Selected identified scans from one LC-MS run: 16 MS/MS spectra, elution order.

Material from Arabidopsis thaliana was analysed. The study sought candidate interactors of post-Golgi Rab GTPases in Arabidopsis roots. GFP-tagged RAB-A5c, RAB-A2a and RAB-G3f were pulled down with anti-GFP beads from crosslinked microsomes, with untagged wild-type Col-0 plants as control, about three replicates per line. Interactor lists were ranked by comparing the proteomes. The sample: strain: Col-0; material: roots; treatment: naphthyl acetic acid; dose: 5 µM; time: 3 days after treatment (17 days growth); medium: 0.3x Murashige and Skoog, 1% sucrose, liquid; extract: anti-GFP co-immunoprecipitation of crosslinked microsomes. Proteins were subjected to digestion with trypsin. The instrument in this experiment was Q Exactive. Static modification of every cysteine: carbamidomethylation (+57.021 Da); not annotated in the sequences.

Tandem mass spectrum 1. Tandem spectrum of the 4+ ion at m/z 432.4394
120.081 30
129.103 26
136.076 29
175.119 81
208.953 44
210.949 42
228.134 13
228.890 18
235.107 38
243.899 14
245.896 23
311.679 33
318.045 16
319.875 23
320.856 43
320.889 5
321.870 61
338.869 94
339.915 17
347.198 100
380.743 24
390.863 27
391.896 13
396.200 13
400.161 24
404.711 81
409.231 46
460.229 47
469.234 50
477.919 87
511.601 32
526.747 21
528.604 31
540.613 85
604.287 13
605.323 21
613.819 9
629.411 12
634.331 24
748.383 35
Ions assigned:
120.08,Imm-F
175.12,y1
235.11,a2
311.68,y5^2
347.20,y6^2
396.20,y7-NH3^2
400.16,b3
404.71,y7^2
409.23,y3
460.23,y8-H2O^2
469.23,y8^2
526.75,y9^2
605.32,y5-NH3
Match: DFHM(ox)QDEDAGRPHR [secure, 99%]

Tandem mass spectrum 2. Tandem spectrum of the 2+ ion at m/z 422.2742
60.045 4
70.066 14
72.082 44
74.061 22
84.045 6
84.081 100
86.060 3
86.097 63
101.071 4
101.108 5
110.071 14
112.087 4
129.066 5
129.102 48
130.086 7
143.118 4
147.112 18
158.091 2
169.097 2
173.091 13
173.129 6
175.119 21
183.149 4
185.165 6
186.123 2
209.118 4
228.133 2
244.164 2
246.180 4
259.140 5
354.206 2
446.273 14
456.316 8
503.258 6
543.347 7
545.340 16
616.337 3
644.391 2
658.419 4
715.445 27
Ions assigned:
72.08,Imm-V
74.06,Imm-T
84.08,Imm-K-NH3
86.10,Imm-L/I
101.11,a1
112.09,Imm-R-NH3
158.09,y1-NH3
169.10,b2-NH3
175.12,y1
186.12,b2
259.14,y2-NH3
446.27,y4
545.34,y5
658.42,y6
715.45,y7
Match: KGLVAVTR [secure, 99%]

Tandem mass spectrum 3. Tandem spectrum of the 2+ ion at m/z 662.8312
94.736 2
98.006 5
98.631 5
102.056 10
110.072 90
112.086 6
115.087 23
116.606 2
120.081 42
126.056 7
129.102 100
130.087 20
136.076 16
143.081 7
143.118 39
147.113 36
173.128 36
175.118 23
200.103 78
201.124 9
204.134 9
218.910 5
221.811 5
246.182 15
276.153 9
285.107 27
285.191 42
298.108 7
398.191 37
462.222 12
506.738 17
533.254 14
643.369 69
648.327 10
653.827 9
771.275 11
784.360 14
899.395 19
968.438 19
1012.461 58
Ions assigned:
102.06,Imm-E
110.07,Imm-H
115.09,a2
129.10,y1-H2O
130.09,y1-NH3
143.08,b2
147.11,y1
200.10,b3
276.15,y2
462.22,y4
506.74,y9^2
533.25,y5
653.83,precursor-H2O^2
784.36,y7
899.40,y8
1012.46,y9
Match: AAGILDNHAEGEK [secure, 99%]

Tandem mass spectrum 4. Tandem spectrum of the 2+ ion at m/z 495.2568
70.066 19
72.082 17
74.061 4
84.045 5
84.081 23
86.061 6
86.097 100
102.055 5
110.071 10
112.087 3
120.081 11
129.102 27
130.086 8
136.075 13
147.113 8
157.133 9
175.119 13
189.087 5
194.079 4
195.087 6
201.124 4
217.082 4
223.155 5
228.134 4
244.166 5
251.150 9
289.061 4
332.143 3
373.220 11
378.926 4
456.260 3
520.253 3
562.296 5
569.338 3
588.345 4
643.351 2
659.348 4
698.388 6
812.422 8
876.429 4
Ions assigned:
70.07,Imm-P
74.06,Imm-T
84.05,Imm-E-H2O
86.10,Imm-L/I
102.06,Imm-E
112.09,Imm-R-NH3
175.12,y1
228.13,b2
373.22,y3
520.25,y4
569.34,y5-CH4SO
812.42,y7-CH4SO
876.43,y7
Match: INELM(ox)PTR [secure, 98%]

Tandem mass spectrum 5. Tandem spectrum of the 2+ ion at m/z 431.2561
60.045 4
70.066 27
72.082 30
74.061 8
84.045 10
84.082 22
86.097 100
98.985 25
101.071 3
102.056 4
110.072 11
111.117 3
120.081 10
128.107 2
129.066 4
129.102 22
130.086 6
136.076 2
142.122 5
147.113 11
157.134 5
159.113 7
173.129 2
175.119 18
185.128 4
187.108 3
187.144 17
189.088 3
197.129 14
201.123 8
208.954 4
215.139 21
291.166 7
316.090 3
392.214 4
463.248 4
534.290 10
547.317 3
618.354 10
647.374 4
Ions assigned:
60.05,Imm-S
74.06,Imm-T
84.08,Imm-K-NH3
86.10,Imm-L/I
129.10,y1-H2O
130.09,y1-NH3
147.11,y1
157.13,internal-LA-CO
185.13,internal-LA
187.11,y2-NH3
187.14,a2
189.09,internal-TS
197.13,b2-H2O
215.14,b2
291.17,y3
392.21,y4
463.25,y5
534.29,y6
647.37,y7
Match: LTLAATSGK [secure, 99%]
Protein match: CASP-like protein 1B1 (At5g44550, Q9FI10)

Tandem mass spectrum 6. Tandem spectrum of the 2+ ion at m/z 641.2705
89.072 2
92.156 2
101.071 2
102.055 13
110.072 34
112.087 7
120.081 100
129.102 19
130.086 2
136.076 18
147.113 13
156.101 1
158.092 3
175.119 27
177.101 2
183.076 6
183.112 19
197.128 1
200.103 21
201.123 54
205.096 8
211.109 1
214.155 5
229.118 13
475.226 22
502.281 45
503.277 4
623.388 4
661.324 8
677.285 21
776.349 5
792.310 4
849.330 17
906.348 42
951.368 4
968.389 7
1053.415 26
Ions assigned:
102.06,a1
112.09,Imm-R-NH3
120.08,Imm-F
158.09,y1-NH3
175.12,y1
177.10,internal-FG-CO
201.12,a2
205.10,internal-FG
211.11,b2-H2O
229.12,b2
475.23,y4
677.29,y6
792.31,y7
849.33,y8
906.35,y9
1053.42,y10
Match: EVFGGDSDGNER [secure, 99%]

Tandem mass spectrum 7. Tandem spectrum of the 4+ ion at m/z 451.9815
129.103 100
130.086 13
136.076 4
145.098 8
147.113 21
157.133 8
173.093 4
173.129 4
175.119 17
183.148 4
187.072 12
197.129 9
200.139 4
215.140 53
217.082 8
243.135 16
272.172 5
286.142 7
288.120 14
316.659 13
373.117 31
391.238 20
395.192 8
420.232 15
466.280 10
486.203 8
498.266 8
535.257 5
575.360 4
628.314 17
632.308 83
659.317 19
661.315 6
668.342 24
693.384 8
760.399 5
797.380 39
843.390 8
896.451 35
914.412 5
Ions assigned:
129.10,y1-H2O
130.09,y1-NH3
147.11,y1
215.14,a2
243.14,b2
288.12,internal-SEA
316.66,y5^2
373.12,internal-PDC
420.23,y3
486.20,internal-PDCI
535.26,y4
628.31,y11^2
632.31,y5
760.40,y6
Match: IELGHHSEAAKPDCIK [probable, 90%]

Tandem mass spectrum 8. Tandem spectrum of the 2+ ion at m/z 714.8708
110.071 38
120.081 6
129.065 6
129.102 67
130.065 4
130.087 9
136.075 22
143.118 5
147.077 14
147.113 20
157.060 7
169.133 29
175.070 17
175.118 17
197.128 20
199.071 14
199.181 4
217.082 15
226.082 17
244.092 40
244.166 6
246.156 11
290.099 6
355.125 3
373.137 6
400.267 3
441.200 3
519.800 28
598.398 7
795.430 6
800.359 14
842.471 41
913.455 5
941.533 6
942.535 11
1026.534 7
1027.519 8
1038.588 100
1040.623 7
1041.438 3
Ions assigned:
129.10,y1-H2O
130.09,y1-NH3
147.08,a2
147.11,y1
157.06,b2-H2O
169.13,internal-PV-CO
175.07,b2
197.13,internal-PV
199.07,internal-SE-H2O
217.08,internal-SE
244.09,b3-H2O
244.17,y2
373.14,b4-H2O
400.27,y3
441.20,internal-PVED
519.80,y9^2
598.40,y5
842.47,y7
941.53,y8
1038.59,y9
Match: SSSEPVEDVVRPK [secure, 99%]

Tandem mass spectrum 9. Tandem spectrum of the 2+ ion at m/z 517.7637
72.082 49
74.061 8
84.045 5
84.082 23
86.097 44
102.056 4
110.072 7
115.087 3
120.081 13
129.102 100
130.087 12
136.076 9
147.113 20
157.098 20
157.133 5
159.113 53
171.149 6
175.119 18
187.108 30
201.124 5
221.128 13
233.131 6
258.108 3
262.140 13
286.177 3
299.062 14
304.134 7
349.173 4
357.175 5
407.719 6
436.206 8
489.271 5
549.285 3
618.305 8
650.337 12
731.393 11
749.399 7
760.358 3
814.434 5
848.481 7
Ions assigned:
72.08,Imm-V
84.05,Imm-E-H2O
84.08,Imm-K-NH3
86.10,Imm-L/I
102.06,Imm-E
129.10,a2
130.09,y1-NH3
147.11,y1
157.10,b2
262.14,y2
304.13,b3
357.18,internal-IEN
489.27,y4
618.31,y5
731.39,y6
814.43,y7-CH4SO
Match: GVM(ox)IENIDK [secure, 99%]
Protein match: Vesicle-associated membrane protein 711 (VAMP711, O49377)
Apparently also in the isolation window: SVVVTLSSDK, charge 2, m/z 517.79; its peaks: b2 187.11, b3 286.18, y3 349.17, y4 436.21, y5 549.29, y6 650.34, y7 749.40

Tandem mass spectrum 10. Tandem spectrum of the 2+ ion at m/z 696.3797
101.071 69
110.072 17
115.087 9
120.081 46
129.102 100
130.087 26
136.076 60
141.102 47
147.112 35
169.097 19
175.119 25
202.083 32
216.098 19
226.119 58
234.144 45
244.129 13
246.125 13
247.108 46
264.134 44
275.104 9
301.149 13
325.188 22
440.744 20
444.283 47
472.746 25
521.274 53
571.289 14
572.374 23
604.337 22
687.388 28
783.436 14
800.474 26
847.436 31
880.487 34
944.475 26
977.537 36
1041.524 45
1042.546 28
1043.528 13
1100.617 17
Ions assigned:
101.07,a1
129.10,y1-H2O
130.09,y1-NH3
136.08,Imm-Y
147.11,y1
234.14,y2
264.13,a2
275.10,b2-NH3
301.15,internal-SNV
444.28,y4
571.29,b10-NH3^2
572.37,y5
687.39,precursor-H2O^2
800.47,y7
1100.62,y10
Match: QYSNVLDKPLSK [secure, 99%]
Protein match: Trafficking protein particle complex subunit (TRAPPC5, Q9FGU1)

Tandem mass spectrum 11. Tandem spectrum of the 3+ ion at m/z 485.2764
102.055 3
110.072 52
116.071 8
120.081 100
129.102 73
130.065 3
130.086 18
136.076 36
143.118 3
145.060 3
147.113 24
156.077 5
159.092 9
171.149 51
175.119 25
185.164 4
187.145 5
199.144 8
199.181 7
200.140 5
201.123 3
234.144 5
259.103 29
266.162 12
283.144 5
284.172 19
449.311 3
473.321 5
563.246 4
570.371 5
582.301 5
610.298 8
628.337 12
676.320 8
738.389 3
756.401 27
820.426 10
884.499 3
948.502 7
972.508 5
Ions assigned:
110.07,Imm-H
120.08,Imm-F
129.10,y1-H2O
130.09,y1-NH3
145.06,internal-SG
147.11,y1
171.15,a2
199.14,b2
259.10,internal-SGN
266.16,y2-H2O
284.17,y2
610.30,internal-PDFLH
628.34,y11^2
738.39,y6-H2O
756.40,y6
884.50,y7
Match: VVSGNLKPDFLHK [probable, 90%]

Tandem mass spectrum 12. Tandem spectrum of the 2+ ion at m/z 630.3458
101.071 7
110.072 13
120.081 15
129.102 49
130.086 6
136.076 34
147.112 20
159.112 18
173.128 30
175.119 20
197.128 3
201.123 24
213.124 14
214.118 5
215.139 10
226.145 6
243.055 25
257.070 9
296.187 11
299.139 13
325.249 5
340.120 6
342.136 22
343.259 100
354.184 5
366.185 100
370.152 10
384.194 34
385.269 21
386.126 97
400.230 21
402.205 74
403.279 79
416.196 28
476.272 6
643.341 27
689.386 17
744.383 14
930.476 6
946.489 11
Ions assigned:
101.07,Imm-Q
129.10,y1-H2O
130.09,y1-NH3
147.11,y1
173.13,a2
201.12,b2
476.27,y4
689.39,y7
946.49,y9
Match: ISIEQGGVSLEK [probable, 90%]

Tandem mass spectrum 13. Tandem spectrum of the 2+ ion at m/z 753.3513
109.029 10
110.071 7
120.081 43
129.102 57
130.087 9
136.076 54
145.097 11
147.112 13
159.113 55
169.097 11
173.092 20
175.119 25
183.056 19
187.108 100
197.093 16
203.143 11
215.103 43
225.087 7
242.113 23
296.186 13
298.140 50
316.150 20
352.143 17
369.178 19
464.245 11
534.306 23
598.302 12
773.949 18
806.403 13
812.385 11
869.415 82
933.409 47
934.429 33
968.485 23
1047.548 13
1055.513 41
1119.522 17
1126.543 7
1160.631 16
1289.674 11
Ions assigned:
136.08,Imm-Y
175.12,y1
187.11,a2
197.09,b2-H2O
215.10,b2
298.14,b3-H2O
316.15,b3
369.18,b4-H2O
534.31,y4-CH4SO
598.30,y4
869.42,y7-CH4SO
933.41,y7
968.49,y8-CH4SO
1055.51,y9-CH4SO
1119.52,y9
Match: DVTASVGYDYM(ox)LR [secure, 99%]

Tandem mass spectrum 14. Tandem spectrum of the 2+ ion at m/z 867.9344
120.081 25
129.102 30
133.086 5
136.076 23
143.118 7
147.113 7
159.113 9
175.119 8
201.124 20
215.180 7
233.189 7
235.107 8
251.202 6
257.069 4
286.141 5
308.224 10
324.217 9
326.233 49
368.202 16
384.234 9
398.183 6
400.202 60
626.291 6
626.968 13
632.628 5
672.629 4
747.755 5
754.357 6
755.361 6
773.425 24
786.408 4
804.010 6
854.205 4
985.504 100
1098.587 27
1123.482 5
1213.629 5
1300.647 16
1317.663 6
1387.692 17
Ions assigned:
120.08,Imm-F
175.12,y1
235.11,b2
773.43,y6
985.50,y8
1098.59,y9
1300.65,y11
1387.69,y12
Match: FSISSDLPDLQQQTR [secure, 99%]

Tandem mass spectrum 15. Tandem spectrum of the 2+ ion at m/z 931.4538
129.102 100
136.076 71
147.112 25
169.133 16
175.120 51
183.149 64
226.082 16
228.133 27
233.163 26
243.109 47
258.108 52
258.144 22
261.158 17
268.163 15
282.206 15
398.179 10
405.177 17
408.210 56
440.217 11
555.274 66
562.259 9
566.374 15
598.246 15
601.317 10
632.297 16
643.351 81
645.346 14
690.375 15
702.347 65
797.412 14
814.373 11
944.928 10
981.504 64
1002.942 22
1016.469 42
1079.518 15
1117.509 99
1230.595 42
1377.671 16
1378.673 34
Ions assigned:
129.10,y1-H2O
147.11,y1
228.13,b2
405.18,internal-QEF
408.21,y4
555.27,y5
632.30,b5
702.35,y6
1016.47,y9
1117.51,y10
1230.60,y11
1377.67,y12
Match: LNQEFITADQFFSSSK [secure, 99%]

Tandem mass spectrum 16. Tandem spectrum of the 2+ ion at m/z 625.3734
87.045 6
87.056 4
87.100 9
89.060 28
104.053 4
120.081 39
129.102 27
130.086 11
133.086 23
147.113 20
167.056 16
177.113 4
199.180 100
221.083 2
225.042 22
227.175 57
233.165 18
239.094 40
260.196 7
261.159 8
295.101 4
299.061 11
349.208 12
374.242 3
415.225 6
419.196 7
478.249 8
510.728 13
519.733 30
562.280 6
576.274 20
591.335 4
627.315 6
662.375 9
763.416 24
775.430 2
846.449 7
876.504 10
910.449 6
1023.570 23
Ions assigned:
120.08,Imm-F
129.10,y1-H2O
130.09,y1-NH3
147.11,y1
199.18,a2
227.18,b2
233.17,internal-IF-CO
261.16,internal-IF
349.21,y3
374.24,b3
478.25,y4
591.34,y5
662.38,y6
763.42,y7
876.50,y8
1023.57,y9
Match: IIFLTALETTK [secure, 99%]